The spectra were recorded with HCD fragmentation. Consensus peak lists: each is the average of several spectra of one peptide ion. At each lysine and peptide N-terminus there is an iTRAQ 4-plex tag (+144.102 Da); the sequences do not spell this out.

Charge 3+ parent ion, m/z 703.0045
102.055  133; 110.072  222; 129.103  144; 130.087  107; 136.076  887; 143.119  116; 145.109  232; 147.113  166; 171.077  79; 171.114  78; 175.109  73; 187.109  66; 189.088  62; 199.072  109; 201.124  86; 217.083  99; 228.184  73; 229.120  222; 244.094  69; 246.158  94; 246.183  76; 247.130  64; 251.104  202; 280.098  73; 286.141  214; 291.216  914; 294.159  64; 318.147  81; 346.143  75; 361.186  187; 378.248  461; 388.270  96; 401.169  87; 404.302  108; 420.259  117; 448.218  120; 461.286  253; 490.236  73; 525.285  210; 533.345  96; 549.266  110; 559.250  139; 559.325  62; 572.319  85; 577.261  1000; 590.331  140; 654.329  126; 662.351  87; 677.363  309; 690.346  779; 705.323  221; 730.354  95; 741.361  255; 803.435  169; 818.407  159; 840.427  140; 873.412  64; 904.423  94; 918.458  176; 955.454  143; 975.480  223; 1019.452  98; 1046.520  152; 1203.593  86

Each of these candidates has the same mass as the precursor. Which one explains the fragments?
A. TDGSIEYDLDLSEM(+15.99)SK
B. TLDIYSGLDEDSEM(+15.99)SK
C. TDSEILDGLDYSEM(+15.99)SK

Result: C, TDSEILDGLDYSEM(+15.99)SK. b and y ions matched: 7 for A, 6 for B and 16 for C.

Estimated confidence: 0.99
Annotation: y1 +K at 291.216, y2 +S at 378.248, y3 +M(+15.99) at 525.285, y4 +E at 654.329, y5 +S at 741.361, y6 +Y at 904.423, y7 +D at 1019.452, b1 +T at 246.158, b2 +D at 361.186, b3 +S at 448.218, b4 +E at 577.261, b5 +I at 690.346, b6 +L at 803.435, b7 +D at 918.458, b8 +G at 975.480, b10 +LD at 1203.593, y3-CH4SO at 461.286, y4-CH4SO at 590.331, y5-CH4SO at 677.363, y6-CH4SO at 840.427, y7-CH4SO at 955.454, b4-H2O at 559.250, a4 at 549.266, a5 at 662.351, internal-GL-CO at 143.119, internal-GL at 171.114, internal-SE-CO at 189.088, internal-SE-H2O at 199.072, internal-LD-CO at 201.124, internal-SE at 217.083, internal-LD at 229.120, internal-YS at 251.104, internal-LDG at 286.141, internal-DGLD at 401.169, immonium E at 102.055, immonium Y at 136.076, whole tag at 145.109